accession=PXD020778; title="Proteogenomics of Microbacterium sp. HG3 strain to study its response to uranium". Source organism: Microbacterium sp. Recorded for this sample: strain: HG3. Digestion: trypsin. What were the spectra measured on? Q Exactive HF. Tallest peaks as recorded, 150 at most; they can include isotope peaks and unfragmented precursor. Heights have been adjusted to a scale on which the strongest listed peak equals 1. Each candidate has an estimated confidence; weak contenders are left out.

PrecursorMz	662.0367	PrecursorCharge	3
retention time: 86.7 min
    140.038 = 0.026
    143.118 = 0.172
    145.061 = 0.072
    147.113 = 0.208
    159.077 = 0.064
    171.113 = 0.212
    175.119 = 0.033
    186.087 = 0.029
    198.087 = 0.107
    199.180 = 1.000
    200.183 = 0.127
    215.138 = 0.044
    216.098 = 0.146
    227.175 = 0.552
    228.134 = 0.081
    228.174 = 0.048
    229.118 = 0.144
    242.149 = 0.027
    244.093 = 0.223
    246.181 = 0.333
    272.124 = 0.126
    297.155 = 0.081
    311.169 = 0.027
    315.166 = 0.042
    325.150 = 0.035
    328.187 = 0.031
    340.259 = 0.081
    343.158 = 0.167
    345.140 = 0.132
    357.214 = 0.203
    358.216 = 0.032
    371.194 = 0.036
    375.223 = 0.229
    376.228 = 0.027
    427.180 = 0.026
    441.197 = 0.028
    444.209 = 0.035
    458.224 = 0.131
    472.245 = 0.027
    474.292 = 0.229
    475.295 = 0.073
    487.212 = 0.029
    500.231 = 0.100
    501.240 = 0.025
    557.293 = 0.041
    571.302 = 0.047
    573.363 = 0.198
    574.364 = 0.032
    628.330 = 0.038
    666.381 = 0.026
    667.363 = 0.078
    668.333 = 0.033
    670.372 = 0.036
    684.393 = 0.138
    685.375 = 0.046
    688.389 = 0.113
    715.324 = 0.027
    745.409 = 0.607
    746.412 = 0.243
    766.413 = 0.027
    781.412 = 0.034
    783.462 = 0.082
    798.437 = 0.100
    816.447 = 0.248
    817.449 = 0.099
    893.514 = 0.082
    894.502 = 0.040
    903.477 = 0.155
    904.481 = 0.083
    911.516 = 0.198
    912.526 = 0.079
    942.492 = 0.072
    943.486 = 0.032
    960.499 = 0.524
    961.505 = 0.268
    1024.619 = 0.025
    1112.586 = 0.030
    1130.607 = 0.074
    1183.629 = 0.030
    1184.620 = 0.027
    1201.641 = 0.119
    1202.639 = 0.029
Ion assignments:
y1 +K 147.113
y2 +V 246.181
y3 +E 375.223
y4 +V 474.292
y5 +V 573.363
y6 +D 688.389
y7 +G 745.409
y8 +A 816.447
y9 +S 903.477
y10 +G 960.499
y12 +GL 1130.607
y13 +A 1201.641
b2 +LI 227.175
b3 +L 340.259
b6 +TNE 684.393
b7 +V 783.462
b9 +AG 911.516
y3-H2O 357.214
y6-H2O 670.372
y8-H2O 798.437
y10-H2O 942.492
y10-NH3(2+) 472.245
y12-H2O 1112.586
y12-NH3(2+) 557.293
y13-H2O 1183.629
b6-H2O 666.381
b6-NH3 667.363
b9-H2O 893.514
a2 199.180
int VA-CO 143.118
int GS 145.061
int SA 159.077
int VA 171.113
int TN-H2O 198.087
int LT 215.138
int TN 216.098
int VAG 228.134
int EV 229.118
int AGL 242.149
int NE 244.093
int GDV 272.124
int GLGS 315.166
int VVE 328.187
int TNE 345.140
int GDVV 371.194
int TNEV 444.209
int LTNE 458.224
a2 M+1 200.183
y3-H2O M+1 358.216
y3 M+1 376.228
y4 M+1 475.295
y5 M+1 574.364
y7 M+1 746.412
y8 M+1 817.449
y9 M+1 904.481
b9 M+1 912.526
y10 M+1 961.505
y13 M+1 1202.639
ID: LILTNEVAGLGSAGDVVEVK
ID confidence: confident, 99%
Lower-ranked matches: nothing close
Modifications: none | Formula: C87H150N22O30 | Monoisotopic mass: 1983.0888 Da | Intensity explained: 89% | Source protein: 50S ribosomal protein L9 (rplI, A0ACD4B6M7) | Location: 4-23 | Observed mass: 1983.088 Da | Order not shown by the fragments: T4-E6